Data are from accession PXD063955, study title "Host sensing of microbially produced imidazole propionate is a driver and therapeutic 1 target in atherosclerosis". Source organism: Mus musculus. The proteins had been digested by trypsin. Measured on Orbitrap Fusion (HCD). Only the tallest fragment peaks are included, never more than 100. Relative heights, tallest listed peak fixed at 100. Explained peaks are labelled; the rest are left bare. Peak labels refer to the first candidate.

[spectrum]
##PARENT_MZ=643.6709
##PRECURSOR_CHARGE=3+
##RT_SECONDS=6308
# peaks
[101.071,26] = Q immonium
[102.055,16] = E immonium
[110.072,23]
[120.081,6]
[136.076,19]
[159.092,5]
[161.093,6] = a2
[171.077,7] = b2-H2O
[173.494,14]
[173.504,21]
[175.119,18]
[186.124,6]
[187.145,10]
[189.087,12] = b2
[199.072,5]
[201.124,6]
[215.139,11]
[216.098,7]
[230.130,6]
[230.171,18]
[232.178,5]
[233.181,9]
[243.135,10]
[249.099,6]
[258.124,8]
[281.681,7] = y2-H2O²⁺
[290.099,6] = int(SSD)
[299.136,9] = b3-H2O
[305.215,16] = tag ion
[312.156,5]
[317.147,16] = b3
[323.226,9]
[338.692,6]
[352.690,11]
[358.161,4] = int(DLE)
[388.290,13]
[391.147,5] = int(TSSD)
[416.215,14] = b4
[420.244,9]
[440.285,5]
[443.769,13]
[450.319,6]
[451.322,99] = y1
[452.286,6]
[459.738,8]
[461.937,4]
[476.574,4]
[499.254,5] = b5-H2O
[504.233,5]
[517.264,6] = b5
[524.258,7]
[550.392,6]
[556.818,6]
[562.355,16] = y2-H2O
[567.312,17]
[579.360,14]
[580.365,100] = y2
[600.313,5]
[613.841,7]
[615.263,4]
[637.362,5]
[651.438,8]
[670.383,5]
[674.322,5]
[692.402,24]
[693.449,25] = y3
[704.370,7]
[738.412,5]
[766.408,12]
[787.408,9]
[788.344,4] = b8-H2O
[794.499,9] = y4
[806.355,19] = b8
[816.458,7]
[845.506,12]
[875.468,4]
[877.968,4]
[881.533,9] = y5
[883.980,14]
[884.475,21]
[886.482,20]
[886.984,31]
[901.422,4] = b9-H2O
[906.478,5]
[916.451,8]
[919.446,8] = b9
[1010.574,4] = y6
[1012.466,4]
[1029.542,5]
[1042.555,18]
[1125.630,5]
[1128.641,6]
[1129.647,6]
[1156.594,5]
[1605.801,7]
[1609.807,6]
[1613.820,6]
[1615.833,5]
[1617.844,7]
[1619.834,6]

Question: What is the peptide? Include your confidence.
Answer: TSQVTSSDLESTLEK[TMTpro]
Confidence: near certain, 99%

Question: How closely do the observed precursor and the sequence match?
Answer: Compared with the calculated m/z (643.6710), the error amounts to -0.1 ppm.

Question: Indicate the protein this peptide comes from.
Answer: Leucine-rich PPR motif-containing protein, mitochondrial (Lrpprc, Q6PB66), residues 655 to 669.